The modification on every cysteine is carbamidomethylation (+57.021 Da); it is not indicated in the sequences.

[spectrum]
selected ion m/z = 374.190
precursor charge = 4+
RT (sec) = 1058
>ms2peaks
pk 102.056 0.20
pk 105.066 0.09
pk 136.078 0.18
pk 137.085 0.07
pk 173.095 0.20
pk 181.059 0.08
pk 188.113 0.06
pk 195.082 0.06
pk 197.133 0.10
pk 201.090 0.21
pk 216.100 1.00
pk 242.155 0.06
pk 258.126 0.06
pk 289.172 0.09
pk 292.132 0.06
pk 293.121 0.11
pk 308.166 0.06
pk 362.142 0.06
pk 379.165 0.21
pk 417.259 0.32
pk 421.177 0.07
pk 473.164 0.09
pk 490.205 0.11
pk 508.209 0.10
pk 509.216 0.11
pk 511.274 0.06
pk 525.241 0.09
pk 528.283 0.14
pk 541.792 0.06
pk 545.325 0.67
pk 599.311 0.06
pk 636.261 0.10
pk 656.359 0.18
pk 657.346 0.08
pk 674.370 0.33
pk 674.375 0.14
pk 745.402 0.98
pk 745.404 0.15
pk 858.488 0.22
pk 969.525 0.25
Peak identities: b2 at 216.10; y6 at 745.40; y4 at 545.33; y5 at 674.37; y3 at 417.26; y8-NH3 at 969.53; y7 at 858.49; int. AE at 201.09; b3 at 379.17; imm(E) at 102.06; int. AE-CO at 173.10; imm(Y) at 136.08; y5-H2O at 656.36; b4 at 508.21; int. QYE at 421.18; int. QY at 292.13; b3-NH3 at 362.14
Sequence: SQYEQLAEQNRK, probability 99%
Modified residues: none
Elemental formula: C62H100N20O23
Monoisotopic mass: 1492.7270 Da
Backbone bonds with an ion: 8 of 11
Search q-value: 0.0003
Taxon: Homo sapiens
Measured neutral mass: 1492.731 Da
Order taken from the database: S1-Q2, N10-K12

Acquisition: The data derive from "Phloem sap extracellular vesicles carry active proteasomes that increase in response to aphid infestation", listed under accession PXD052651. The material is from Cucumis melo var. momordica. Conditions of this sample: material: phloem sap extracellular vesicles. The enzyme used for digestion was trypsin. Instrument used: TripleTOF 5600.